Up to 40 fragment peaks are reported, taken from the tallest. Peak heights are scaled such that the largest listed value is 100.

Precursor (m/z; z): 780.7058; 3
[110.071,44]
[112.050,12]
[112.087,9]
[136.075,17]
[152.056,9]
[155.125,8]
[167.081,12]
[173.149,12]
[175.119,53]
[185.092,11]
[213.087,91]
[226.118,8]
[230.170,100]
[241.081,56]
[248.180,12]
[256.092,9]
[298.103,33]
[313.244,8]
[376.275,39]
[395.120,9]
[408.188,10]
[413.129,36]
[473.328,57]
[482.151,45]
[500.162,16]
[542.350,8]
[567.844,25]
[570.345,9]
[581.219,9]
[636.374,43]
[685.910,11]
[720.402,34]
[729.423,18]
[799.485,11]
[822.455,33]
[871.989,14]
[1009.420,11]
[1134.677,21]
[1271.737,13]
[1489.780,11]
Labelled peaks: y1 +R = 175.119, y6 = 720.402, y8 +GK[TMT6plex] = 1134.677, y8^2+ = 567.844, y9 +H = 1271.737, y9^2+ = 636.374, y10^2+ +V = 685.910, y11^2+ +S = 729.423, y13^2+ +GE = 822.455, y14^2+ +V = 871.989, b2-H3PO4 = 241.081, b3-H3PO4 = 298.103, b4-H3PO4 = 413.129, b5-H3PO4 = 500.162, internal-PS-H2O = 167.081, internal-PS = 185.092, internal-K[TMT6plex]PS = 542.350, H immonium = 110.071, R-NH3 immonium = 112.087, Y immonium = 136.075, tag ion = 230.170
Possible identities: {"[Acetyl]-S[Phospho]EGDSVGESVHGK[TMT6plex]PSVVYR": "98%"}
PTMs: acetylation on the N-terminus, phosphorylation on S1 and a TMT 6/10/11-plex tag on K13; Monoisotopic mass: 2339.0998 Da; Precursor error: -1.8 ppm; Matched intensity: 61%; Source protein: Protein RER1 (RER1, O15258); Organism: Homo sapiens; Residues the ladder does not order: S1-S5, G7-E8, G12-K13, P14-Y18

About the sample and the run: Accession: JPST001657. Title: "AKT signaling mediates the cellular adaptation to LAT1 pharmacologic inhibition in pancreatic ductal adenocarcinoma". Species: Homo sapiens. The study asks how pancreatic cancer cells adapt to pharmacologic inhibition of the amino acid transporter LAT1. MIA PaCa-2 cells were treated with the LAT1 inhibitor JPH203, and a second experiment combined it with the AKT inhibitor MK-2206. Each experiment is one TMT-multiplexed set: the phosphoproteomics set was enriched by IMAC and run as several fractions, and the combination set was run as two runs. Peptides were produced with trypsin as the protease. MS/MS acquired on Q Exactive.